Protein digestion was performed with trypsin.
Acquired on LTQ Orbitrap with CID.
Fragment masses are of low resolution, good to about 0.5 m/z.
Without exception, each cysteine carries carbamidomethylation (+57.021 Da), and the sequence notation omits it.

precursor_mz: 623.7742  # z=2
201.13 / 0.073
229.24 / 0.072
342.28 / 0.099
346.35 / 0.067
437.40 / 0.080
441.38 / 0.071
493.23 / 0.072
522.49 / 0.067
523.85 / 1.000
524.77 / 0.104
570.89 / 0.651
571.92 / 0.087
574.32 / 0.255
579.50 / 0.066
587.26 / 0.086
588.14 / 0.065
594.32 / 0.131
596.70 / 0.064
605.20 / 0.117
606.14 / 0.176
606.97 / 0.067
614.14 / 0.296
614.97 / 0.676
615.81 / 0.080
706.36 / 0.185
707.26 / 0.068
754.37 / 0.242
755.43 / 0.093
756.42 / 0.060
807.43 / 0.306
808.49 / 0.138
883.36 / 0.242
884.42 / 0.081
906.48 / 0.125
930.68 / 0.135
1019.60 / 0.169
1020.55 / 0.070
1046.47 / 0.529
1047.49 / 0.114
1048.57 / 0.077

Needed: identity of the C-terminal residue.
Lysine (K)

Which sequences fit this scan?
VTYECNEGFK 99%

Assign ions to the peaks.
201.13  b2+
346.35  b3-H2O+
493.23  b4+
523.85  y8++
574.32  y9++
594.32  y5+
614.97  p-H2O++
754.37  y6+
755.43  y6+ iso1
883.36  y7+
884.42  y7+ iso1
1046.47  y8+
1047.49  y8+ iso1

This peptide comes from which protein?
CUB and sushi domain-containing protein 1 (Csmd1, Q923L3), residues 2517 to 2526.

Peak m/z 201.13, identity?
The annotation at m/z 201.13 is b2+, which stands for the first 2 residues (VT), charge 1+.

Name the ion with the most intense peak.
Assignment for m/z 523.85: y8++, i.e. the last 8 residues (YECNEGFK), charge 2+.

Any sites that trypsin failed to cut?
No.